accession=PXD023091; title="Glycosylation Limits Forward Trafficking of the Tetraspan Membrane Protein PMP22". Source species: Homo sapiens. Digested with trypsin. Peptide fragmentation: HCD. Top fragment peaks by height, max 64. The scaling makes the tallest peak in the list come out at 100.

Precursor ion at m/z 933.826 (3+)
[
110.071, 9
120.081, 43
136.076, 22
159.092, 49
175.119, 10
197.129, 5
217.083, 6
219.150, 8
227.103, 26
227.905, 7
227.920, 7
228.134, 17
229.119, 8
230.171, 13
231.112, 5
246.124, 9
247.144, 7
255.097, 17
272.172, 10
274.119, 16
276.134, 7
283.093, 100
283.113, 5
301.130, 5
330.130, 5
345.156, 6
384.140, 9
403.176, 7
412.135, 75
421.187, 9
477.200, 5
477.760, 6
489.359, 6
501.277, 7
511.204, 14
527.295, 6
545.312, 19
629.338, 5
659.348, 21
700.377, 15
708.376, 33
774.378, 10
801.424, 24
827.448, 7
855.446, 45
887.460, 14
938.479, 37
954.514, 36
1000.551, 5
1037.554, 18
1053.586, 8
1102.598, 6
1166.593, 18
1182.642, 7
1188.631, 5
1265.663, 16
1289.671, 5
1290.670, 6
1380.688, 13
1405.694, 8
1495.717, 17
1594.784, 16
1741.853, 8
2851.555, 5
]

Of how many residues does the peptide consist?
A total of 23 residues.

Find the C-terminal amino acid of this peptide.
Arginine (R)

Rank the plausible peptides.
[TMT6plex]-VTDYFVVAGLTDTSTLLDQEINR (prob. 0.99)

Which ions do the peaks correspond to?
855.446: b5 | 120.081: imm F | 954.514: b6 | 708.376: b4 | 136.076: imm Y | 659.348: y5 | 545.312: b3 | 1037.554: y19-H2O 2+ | 228.134: int(VAG) | 887.460: y7 | 230.171: intact tag | 774.378: y6 | 175.119: y1 | 1053.586: b7 | 827.448: a5 | 1290.670: y11 13C | 1000.551: y8 | 1188.631: y10 | 1289.671: y11

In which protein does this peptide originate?
DENN domain-containing protein 4C (DENND4C, Q5VZ89), residues 9 to 31.

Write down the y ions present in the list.
y1, y5, y6, y7, y8, y10 and y11.